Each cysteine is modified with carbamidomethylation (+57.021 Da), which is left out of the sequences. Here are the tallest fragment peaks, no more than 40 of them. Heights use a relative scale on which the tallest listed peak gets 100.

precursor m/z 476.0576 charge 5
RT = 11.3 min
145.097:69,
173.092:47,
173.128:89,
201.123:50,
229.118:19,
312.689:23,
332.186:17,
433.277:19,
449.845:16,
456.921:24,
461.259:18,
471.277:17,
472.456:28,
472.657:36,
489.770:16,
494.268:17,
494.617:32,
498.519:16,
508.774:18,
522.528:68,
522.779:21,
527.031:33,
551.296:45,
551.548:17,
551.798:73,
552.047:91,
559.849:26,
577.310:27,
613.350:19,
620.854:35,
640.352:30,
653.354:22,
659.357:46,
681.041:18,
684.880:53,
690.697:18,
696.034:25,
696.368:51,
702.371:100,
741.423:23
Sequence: no confident match
Observed mass: 2375.252 Da

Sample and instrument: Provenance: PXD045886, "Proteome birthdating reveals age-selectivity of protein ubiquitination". Origin (species): Homo sapiens. Recorded for this sample: treatment: vehicle (DMSO). The proteins were cleaved with trypsin. The peptide ions were fragmented by HCD; the mass spectrometer was Orbitrap Fusion Lumos.